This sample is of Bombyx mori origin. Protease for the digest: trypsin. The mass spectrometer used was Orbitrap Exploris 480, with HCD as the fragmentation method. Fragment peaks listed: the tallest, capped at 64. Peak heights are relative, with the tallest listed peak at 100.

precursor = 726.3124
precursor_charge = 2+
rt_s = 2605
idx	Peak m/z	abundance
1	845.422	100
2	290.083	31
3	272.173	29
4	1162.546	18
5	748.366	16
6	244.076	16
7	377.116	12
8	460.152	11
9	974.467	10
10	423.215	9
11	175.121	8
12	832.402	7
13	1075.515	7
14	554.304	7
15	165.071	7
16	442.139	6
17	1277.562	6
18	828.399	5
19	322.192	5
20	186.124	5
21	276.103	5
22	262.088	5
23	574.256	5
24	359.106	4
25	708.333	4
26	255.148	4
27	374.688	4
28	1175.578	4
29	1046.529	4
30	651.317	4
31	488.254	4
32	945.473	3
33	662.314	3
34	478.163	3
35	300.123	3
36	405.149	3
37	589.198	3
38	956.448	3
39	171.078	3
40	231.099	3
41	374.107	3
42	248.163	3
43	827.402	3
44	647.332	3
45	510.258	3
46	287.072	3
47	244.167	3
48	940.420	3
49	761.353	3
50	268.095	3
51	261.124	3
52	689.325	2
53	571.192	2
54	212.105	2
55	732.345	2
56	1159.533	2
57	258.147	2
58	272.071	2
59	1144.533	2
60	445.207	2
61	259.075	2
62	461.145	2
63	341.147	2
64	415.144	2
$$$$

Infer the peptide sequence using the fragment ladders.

The precursor at m/z 726.3124, charge 2+, has a neutral mass of 1450.610 Da.

y series, read from the C-terminus, beginning at water plus a proton (19.018):
y1 175.121: +156.103 = R
y2 272.173: +97.052 = P
y4 488.254: +216.081 = tentatively D + T, or E + S, order unknown
y5 651.317: +163.063 = Y
y6 748.366: +97.049 = P
y7 845.422: +97.056 = P
y8 974.467: +129.045 = E
y9 1075.515: +101.048 = T
y10 1162.546: +87.031 = S
y11 1277.562: +115.016 = D
Intact peptide (MH+) less the final y ion: 174.06 = possibly S + S

Reading from the N-terminal end, the b series starts at a proton (1.007):
b2 290.083: +289.076 = tentatively C(+57.02) + E, order unknown
b3 377.116: +87.033 = S
b4 478.163: +101.047 = T

That gives [174.06 Da]DSTEPPY[216.081 Da]PR; these steps do not settle the rest.

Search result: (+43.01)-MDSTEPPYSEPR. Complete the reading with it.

- (+43.01)-M: calculated 174.046, observed 174.06
- SE: calculated 216.075, observed 216.081
Whole peptide: calculated 1450.603 Da, measured 1450.610.

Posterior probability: 85%
Assignments:
m/z 175.121: y1
m/z 231.099: int(TE)
m/z 255.148: y2-NH3
m/z 261.124: int(PY)
m/z 262.088: a2
m/z 272.071: b2-H2O
m/z 272.173: y2
m/z 290.083: b2
m/z 359.106: b3-H2O
m/z 374.688: y6²⁺
m/z 377.116: b3
m/z 423.215: y7²⁺
m/z 460.152: b4-H2O
m/z 478.163: b4
m/z 488.254: y4
m/z 574.256: int(PPYSE)
m/z 589.198: b5-H2O
m/z 651.317: y5
m/z 748.366: y6
m/z 828.399: y7-NH3
m/z 845.422: y7
m/z 956.448: y8-H2O
m/z 974.467: y8
m/z 1075.515: y9
m/z 1144.533: y10-H2O
m/z 1162.546: y10
m/z 1277.562: y11